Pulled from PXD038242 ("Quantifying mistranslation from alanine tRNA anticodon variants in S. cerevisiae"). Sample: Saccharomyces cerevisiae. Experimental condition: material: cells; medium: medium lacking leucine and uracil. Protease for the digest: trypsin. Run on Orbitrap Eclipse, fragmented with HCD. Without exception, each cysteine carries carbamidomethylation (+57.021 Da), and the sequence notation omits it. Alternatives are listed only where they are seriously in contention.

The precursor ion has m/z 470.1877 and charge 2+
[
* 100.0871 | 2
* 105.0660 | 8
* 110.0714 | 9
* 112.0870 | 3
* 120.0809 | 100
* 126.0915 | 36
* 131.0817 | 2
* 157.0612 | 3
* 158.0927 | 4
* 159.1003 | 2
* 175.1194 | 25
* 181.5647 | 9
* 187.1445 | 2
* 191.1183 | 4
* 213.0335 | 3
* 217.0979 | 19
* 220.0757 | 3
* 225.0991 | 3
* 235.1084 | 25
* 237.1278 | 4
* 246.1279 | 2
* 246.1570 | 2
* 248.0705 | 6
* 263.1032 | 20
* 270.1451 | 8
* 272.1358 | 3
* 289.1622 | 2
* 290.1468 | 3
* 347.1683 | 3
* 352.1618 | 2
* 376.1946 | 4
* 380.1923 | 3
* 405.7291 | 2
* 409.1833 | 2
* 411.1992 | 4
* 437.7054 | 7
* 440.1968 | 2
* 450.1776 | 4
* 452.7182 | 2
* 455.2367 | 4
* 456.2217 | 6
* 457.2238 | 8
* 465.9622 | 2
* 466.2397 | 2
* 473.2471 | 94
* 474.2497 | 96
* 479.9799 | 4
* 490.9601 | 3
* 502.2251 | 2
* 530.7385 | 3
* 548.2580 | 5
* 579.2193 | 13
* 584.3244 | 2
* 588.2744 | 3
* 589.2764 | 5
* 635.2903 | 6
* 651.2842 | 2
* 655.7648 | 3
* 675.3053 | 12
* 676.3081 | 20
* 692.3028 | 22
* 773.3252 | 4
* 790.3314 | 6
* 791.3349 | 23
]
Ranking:
* SCLECDR	0.85
Theoretical neutral mass: 938.3586 Da | Intensity explained: 12% | Bond coverage: 5 of 6 | From protein: NADP-dependent alcohol dehydrogenase 6 (ADH6, Q04894) | Position in protein: 99-105 | Observed mass: 938.361 Da | Peptide ends: one end was not made by the enzyme | Residues the ladder does not order: S1-C2
Peak identities:
[
* 100.0871 | 2 unknown
* 105.0660 | 8 unknown
* 110.0714 | 9 unknown
* 112.0870 | 3 imm. R-NH3
* 120.0809 | 100 unknown
* 126.0915 | 36 unknown
* 131.0817 | 2 unknown
* 157.0612 | 3 unknown
* 158.0927 | 4 y1-NH3+
* 159.1003 | 2 unknown
* 175.1194 | 25 y1+
* 181.5647 | 9 unknown
* 187.1445 | 2 unknown
* 191.1183 | 4 unknown
* 213.0335 | 3 unknown
* 217.0979 | 19 unknown
* 220.0757 | 3 a2+
* 225.0991 | 3 unknown
* 235.1084 | 25 unknown
* 237.1278 | 4 unknown
* 246.1279 | 2 unknown
* 246.1570 | 2 unknown
* 248.0705 | 6 b2+
* 263.1032 | 20 unknown
* 270.1451 | 8 unknown
* 272.1358 | 3 y2-H2O+
* 289.1622 | 2 unknown
* 290.1468 | 3 y2+
* 347.1683 | 3 unknown
* 352.1618 | 2 unknown
* 376.1946 | 4 unknown
* 380.1923 | 3 unknown
* 405.7291 | 2 unknown
* 409.1833 | 2 unknown
* 411.1992 | 4 unknown
* 437.7054 | 7 unknown
* 440.1968 | 2 unknown
* 450.1776 | 4 y3+
* 452.7182 | 2 unknown
* 455.2367 | 4 unknown
* 456.2217 | 6 unknown
* 457.2238 | 8 unknown
* 465.9622 | 2 unknown
* 466.2397 | 2 unknown
* 473.2471 | 94 unknown
* 474.2497 | 96 unknown
* 479.9799 | 4 unknown
* 490.9601 | 3 unknown
* 502.2251 | 2 unknown
* 530.7385 | 3 unknown
* 548.2580 | 5 unknown
* 579.2193 | 13 y4+
* 584.3244 | 2 unknown
* 588.2744 | 3 unknown
* 589.2764 | 5 unknown
* 635.2903 | 6 unknown
* 651.2842 | 2 unknown
* 655.7648 | 3 unknown
* 675.3053 | 12 unknown
* 676.3081 | 20 unknown
* 692.3028 | 22 y5+
* 773.3252 | 4 unknown
* 790.3314 | 6 unknown
* 791.3349 | 23 unknown
]